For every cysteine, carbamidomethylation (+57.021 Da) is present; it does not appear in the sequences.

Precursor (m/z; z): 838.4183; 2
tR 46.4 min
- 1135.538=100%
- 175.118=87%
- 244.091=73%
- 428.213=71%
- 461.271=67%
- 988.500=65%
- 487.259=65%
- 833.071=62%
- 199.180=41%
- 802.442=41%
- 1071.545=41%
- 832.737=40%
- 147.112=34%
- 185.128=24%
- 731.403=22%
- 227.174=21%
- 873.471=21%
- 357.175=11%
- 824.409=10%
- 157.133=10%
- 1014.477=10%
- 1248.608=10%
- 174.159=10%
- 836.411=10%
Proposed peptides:
1. LANEIM[+15.9949]DAANGVGASVK	99%
PTMs: oxidation on M6; Formula: C69H118N20O26S; Error: -1.6 ppm; Share of listed intensity explained: 61%; Backbone bonds with an ion: 9 of 16
Interpreted peaks: 147.112 y1 | 461.271 y5 | 731.403 y8 | 802.442 y9 | 873.471 y10 | 988.500 y11 | 1135.538 y12 | 185.128 b2 | 428.213 b4 | 1071.545 y12-CH4SO | 157.133 a2 | 244.091 internal NE | 357.175 internal NEI

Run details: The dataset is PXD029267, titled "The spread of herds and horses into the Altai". Sample conditions: organism: Homo sapiens; material: dental calculus (ancient). The proteins had been digested by trypsin. Recorded on Q Exactive HF.